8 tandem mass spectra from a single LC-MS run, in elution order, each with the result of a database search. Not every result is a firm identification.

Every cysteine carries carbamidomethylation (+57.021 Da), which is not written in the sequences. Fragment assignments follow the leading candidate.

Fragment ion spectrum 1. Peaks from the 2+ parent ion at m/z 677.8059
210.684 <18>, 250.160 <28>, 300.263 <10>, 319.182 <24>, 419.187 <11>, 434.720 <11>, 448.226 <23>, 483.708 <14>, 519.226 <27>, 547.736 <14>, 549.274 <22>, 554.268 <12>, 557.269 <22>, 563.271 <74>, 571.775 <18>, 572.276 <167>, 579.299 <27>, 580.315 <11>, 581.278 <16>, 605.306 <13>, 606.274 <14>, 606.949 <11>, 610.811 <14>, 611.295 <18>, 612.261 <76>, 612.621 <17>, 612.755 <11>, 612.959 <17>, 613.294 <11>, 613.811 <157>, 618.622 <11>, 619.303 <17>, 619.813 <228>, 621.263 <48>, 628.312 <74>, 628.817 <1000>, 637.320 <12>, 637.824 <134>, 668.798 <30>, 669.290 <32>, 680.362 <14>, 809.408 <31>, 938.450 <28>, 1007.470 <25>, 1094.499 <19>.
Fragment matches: y(6) = 680.362, y(7) +E = 809.408, y(8) +E = 938.450, b(2) +R(+6)S = 250.160, b(6) 2+ = 419.187, b(7) 2+ +E = 483.708, b(8) 2+ +A = 519.226, b(9) 2+ +G = 547.736, b(10) 2+ +E = 612.261, y(9)-H3PO4 = 1007.470, y(10)-H3PO4 = 1094.499, b(3)-H3PO4 = 319.182, b(4)-H3PO4 = 448.226, b(7)-H3PO4 2+ = 434.720, b(10)-H3PO4 2+ = 563.271, precursor-H3PO4 2+ = 628.817, precursor-H2O 2+ = 668.798, precursor-NH3 2+ = 669.290
Sequence: R(+6)SS(ph)EER(+6)EAGEI
Posterior probability: 95%
Other possibilities: R(+6)S(ph)SEER(+6)EAGEI - 5%
Precursor mass error: +0.6 ppm
Protein's organism: Homo sapiens
Order taken from the database: R1-S2

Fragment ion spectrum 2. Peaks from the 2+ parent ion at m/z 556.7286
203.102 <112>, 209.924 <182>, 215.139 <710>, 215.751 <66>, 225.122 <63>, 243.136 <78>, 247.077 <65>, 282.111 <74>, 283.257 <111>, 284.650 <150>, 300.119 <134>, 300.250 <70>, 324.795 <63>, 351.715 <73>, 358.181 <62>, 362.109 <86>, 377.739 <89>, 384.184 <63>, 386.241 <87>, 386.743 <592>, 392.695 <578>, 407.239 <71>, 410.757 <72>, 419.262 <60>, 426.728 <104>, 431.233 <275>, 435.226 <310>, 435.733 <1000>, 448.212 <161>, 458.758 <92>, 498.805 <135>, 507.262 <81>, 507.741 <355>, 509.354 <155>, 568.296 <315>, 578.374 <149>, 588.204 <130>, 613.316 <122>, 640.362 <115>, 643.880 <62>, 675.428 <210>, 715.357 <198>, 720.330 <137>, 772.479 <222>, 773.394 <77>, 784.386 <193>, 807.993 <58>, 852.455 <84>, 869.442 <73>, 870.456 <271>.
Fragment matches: y(3) +SYR(+6) = 431.233, y(4) +H = 568.296, y(4) 2+ = 284.650, y(5) +F = 715.357, y(5) 2+ = 358.181, y(6)-H3PO4 = 784.386, y(6)-H3PO4 2+ = 392.695, b(3)-H3PO4 = 300.119, a(2) = 203.102, precursor-H3PO4 2+ = 507.741
Sequence: TES(ph)FHSYR(+6)
Posterior probability: 35%

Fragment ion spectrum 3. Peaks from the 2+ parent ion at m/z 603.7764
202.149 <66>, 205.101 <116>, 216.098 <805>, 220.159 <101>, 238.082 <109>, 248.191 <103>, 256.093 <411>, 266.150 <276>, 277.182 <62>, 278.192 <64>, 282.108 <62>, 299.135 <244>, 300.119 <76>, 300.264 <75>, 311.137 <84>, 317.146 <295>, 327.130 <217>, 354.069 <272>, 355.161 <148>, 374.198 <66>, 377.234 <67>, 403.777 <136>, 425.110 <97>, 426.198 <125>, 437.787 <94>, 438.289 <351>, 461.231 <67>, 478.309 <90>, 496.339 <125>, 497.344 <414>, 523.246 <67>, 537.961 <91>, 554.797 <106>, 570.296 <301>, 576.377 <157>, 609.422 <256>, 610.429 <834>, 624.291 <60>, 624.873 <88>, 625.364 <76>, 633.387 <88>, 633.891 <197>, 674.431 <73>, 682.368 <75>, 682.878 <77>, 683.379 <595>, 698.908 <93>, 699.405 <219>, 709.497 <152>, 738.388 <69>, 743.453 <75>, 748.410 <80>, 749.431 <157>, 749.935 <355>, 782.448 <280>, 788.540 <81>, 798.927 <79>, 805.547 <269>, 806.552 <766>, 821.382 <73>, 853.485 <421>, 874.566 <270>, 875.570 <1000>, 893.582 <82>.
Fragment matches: y(5) = 570.296, y(6) +I = 683.379, y(7) +V = 782.448, y(8) +A = 853.485, b(3) +S(ph)GE = 354.069, b(4) +A = 425.110, b(3)-H3PO4 = 256.093, b(4)-H3PO4 = 327.130, b(5)-H3PO4 = 426.198
Sequence: S(ph)GEAVISNTSR(+6)
Posterior probability: 75%

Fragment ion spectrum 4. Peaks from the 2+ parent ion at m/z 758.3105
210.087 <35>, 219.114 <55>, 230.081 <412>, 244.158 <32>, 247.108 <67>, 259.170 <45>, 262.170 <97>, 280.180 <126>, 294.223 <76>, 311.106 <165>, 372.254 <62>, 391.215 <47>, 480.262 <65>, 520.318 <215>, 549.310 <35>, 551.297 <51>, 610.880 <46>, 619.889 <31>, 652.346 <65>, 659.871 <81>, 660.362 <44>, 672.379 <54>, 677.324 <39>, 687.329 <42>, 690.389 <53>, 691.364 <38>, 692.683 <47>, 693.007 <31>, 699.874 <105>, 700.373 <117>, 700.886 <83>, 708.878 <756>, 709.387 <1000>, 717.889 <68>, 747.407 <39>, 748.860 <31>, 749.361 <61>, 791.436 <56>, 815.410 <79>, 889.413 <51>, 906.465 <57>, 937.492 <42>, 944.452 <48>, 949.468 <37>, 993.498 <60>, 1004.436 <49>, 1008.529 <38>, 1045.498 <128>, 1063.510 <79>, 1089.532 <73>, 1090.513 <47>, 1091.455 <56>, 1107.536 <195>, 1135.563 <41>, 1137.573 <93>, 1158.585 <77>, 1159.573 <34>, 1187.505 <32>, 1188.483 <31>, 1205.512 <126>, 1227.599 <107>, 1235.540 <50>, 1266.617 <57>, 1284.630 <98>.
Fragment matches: y(2) +LR(+6) = 294.223, y(4) +PE = 520.318, y(7) +TTS(ph) = 889.413, y(8) +D = 1004.436, y(10) +NS = 1205.512, b(2) +YM(ox) = 311.106, y(6)-H3PO4 = 690.389, y(7)-H3PO4 = 791.436, y(8)-H3PO4 = 906.465, y(9)-H3PO4 = 993.498, y(10)-H3PO4 = 1107.536, y(10)-H2O = 1187.505, y(10)-NH3 = 1188.483, b(2)-CH4SO = 247.108
Sequence: YM(ox)NSDTTS(ph)PELR(+6)
Posterior probability: 95%
Precursor mass error: +0.6 ppm
Protein's organism: Homo sapiens
Order taken from the database: Y1-M2, N3-S4, T6-S8, P9-E10, L11-R12

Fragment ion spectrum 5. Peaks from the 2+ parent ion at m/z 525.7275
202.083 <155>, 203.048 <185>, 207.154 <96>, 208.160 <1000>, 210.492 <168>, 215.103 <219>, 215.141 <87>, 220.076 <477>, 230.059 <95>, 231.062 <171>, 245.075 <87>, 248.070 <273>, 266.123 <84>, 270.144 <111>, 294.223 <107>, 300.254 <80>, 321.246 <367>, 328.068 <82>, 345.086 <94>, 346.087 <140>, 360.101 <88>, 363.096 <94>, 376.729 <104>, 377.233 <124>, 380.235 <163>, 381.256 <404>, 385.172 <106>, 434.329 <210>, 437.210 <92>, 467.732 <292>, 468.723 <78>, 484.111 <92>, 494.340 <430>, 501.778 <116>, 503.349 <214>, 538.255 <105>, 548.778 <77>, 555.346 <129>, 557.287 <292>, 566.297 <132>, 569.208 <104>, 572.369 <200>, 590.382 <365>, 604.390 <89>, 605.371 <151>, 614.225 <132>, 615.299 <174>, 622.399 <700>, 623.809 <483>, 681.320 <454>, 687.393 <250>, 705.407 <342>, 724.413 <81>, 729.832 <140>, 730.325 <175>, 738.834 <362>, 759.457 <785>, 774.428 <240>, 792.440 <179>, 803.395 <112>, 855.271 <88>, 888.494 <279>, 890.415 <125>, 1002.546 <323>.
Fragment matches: y(2) +GK(+4) = 208.160, y(3) +L = 321.246, y(4) +L = 434.329, y(7) +DSS(ph) = 803.395, y(8) +S = 890.415, b(2) +CS = 248.070, b(3) +D = 363.096, y(5)-H3PO4 = 503.349, y(6)-H3PO4 = 590.382, y(7)-H3PO4 = 705.407, y(8)-H3PO4 = 792.440, b(2)-H2O = 230.059, b(3)-H2O = 345.086, a(2) = 220.076
Sequence: CSDSS(ph)LLGK(+4)
Posterior probability: 80%
Other possibilities: CSDS(ph)SLLGK(+4) - 15%
Protein's organism: Homo sapiens

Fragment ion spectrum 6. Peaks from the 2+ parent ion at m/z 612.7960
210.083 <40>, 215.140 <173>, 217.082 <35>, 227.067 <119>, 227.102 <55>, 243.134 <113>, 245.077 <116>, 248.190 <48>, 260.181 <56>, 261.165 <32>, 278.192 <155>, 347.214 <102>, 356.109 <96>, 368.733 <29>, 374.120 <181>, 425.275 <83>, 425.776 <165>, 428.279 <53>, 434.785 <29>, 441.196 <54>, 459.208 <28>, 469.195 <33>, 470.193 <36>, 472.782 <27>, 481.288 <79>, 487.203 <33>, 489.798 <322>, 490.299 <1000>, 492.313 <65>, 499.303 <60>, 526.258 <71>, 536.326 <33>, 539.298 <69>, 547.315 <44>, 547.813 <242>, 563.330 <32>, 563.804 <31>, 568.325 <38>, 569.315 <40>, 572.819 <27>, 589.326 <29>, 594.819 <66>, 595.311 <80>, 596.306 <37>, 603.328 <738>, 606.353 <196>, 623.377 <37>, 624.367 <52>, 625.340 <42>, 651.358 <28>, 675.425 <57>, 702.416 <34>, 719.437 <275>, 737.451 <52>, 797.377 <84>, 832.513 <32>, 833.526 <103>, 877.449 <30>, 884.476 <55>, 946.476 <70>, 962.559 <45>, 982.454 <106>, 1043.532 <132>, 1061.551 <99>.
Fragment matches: y(2) +PK(+4) = 248.190, y(4) +PT(ph) = 526.258, y(7) +GDV = 797.377, y(9) +GQ = 982.454, b(2) +LE = 243.134, y(4)-H3PO4 = 428.279, y(9)-H3PO4 = 884.476, a(2) = 215.140, precursor-H3PO4 2+ = 563.804
Sequence: LEGQGDVPT(ph)PK(+4)
Posterior probability: 45%

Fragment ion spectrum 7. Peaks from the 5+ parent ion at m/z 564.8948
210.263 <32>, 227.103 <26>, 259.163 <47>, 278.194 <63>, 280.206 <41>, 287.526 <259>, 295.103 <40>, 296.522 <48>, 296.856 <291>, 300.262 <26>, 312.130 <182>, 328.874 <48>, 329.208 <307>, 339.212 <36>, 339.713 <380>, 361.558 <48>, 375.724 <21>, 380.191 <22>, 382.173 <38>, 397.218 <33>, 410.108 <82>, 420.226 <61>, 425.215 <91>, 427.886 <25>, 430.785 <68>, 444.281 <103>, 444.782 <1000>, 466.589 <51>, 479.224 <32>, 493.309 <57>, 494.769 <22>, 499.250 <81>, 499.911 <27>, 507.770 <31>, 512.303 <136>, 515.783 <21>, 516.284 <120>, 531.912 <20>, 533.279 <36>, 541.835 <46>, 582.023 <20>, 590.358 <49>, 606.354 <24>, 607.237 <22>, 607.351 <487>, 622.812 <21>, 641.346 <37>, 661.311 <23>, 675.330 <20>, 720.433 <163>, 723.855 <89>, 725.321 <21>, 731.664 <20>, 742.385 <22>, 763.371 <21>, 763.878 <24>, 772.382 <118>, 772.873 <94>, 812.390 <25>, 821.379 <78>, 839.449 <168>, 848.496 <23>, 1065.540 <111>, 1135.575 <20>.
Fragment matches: y(2) +PR(+6) = 278.194, y(4) +PH = 512.303, y(5) +E = 641.346, y(6) +T = 742.385, y(7) +P = 839.449, y(7) 2+ = 420.226, y(9) +PE = 1065.540, y(9) 2+ = 533.279, y(14) 2+ = 821.379, b(6) 2+ = 339.713, b(7) 3+ +P = 259.163, b(8) 2+ +L = 444.782, b(8) 3+ = 296.856, b(9) 2+ +P = 493.309, b(9) 3+ = 329.208, b(10) 2+ +P = 541.835, b(10) 3+ = 361.558, b(11) 2+ +P = 590.358, y(12)-H3PO4 2+ = 675.330, y(13)-H3PO4 2+ = 723.855, y(14)-H3PO4 2+ = 772.382, int(PE) = 227.103
Sequence: R(+6)R(+6)PGAQPLPPPPPSQS(ph)PEPTEPHPR(+6)
Posterior probability: 75%
Other possibilities: R(+6)R(+6)PGAQPLPPPPPS(ph)QSPEPTEPHPR(+6) - 25%
Protein's organism: Homo sapiens

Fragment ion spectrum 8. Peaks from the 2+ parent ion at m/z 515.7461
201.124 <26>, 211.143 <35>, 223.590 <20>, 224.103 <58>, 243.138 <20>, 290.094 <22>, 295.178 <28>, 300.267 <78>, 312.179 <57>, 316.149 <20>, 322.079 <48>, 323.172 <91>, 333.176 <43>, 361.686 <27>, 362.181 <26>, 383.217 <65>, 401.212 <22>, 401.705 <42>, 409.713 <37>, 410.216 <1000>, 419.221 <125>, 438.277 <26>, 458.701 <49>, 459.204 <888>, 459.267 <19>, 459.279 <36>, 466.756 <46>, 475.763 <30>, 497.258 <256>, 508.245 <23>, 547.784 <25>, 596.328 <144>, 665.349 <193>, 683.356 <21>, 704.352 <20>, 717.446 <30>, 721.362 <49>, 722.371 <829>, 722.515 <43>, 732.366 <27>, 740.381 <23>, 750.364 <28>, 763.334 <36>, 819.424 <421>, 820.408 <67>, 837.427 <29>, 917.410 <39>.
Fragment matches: y(2) +MR(+6) = 312.179, y(3) +A = 383.217, y(4) +N = 497.258, y(5) +V = 596.328, y(6) +S(ph) = 763.334, y(8) +PG = 917.410, y(8) 2+ = 459.204, b(2) +IP = 211.143, y(6)-H3PO4 = 665.349, y(6)-H3PO4 2+ = 333.176, y(7)-H3PO4 = 722.371, y(7)-H3PO4 2+ = 361.686, y(8)-H3PO4 = 819.424, y(8)-H3PO4 2+ = 410.216, precursor-H3PO4 2+ = 466.756, int(PGS(ph)) = 322.079
Sequence: IPGS(ph)VNAMR(+6)
Posterior probability: 99%
Precursor mass error: +0.2 ppm
Protein's organism: Homo sapiens
Order taken from the database: M8-R9

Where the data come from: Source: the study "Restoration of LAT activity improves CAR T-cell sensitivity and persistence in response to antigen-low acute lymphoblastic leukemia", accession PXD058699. organism=Homo sapiens. Proteins were digested with trypsin. Data were collected with HCD fragmentation on Q Exactive HF-X.